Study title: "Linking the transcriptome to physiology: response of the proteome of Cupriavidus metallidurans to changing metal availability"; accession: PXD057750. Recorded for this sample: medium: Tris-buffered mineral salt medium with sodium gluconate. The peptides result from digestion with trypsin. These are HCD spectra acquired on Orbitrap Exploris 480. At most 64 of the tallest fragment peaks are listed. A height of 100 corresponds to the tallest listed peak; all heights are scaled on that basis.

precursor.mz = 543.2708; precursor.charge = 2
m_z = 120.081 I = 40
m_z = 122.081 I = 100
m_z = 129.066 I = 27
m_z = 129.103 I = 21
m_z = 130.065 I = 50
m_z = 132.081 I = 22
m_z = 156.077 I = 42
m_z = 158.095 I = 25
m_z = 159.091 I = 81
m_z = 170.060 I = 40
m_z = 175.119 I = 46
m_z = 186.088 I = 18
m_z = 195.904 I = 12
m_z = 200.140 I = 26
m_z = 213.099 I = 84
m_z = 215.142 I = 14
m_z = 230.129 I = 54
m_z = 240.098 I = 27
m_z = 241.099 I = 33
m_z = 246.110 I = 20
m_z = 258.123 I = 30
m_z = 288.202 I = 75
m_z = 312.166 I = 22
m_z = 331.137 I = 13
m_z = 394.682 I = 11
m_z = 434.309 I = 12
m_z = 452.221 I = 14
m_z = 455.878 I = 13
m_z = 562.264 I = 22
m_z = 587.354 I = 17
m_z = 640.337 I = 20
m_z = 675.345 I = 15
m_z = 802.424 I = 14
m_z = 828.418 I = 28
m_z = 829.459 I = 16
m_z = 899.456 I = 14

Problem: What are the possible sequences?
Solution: WATSGLGTVGH
How sure: 0.99

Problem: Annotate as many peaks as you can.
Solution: 156.077 y1 | 213.099 y2 | 312.166 y3 | 640.337 y7 | 828.418 y9 | 899.456 y10 | 258.123 b2 | 452.221 y5-18 | 230.129 a2 | 246.110 TSG internal | 159.091 immonium W